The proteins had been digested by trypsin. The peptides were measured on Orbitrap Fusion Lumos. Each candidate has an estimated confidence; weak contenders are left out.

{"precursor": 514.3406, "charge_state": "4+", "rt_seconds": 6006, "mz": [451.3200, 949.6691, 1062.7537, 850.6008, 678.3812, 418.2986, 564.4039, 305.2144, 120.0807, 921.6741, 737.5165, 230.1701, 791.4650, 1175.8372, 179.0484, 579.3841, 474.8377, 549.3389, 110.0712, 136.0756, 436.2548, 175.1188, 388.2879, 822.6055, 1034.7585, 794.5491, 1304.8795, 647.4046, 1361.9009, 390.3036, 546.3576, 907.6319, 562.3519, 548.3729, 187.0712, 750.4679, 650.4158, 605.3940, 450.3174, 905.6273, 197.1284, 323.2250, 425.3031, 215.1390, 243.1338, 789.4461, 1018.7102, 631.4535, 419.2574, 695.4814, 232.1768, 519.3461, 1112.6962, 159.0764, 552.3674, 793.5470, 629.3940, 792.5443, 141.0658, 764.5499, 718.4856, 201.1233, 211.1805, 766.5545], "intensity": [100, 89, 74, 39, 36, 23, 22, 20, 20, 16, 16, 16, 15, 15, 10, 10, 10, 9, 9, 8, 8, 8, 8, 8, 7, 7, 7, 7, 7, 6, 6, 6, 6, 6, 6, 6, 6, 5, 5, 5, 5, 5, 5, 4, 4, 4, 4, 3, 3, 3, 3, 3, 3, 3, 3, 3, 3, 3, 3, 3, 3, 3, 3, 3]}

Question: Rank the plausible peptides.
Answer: (tmtpro)-K(tmtpro)LVILEGELK(tmtpro)
Certainty: high
Alternatives: n/a

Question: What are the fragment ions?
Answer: 159.0764 -> internal EG-CO, 187.0712 -> internal EG, 215.1390 -> internal LE-CO, 243.1338 -> internal LE, 305.2144 -> cleaved tag, 451.3200 -> y1, 564.4039 -> y2, 650.4158 -> y9-H2O++, 737.5165 -> b1, 750.4679 -> y4, 822.6055 -> a2, 850.6008 -> b2, 921.6741 -> a3, 949.6691 -> b3, 1034.7585 -> a4, 1062.7537 -> b4, 1175.8372 -> b5, 1304.8795 -> b6, 1361.9009 -> b7

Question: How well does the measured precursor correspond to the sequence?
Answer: We calculate m/z 514.3406, so the error is 0.0 ppm.

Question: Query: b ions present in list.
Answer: b1, b2, b3, b4, b5, b6 and b7.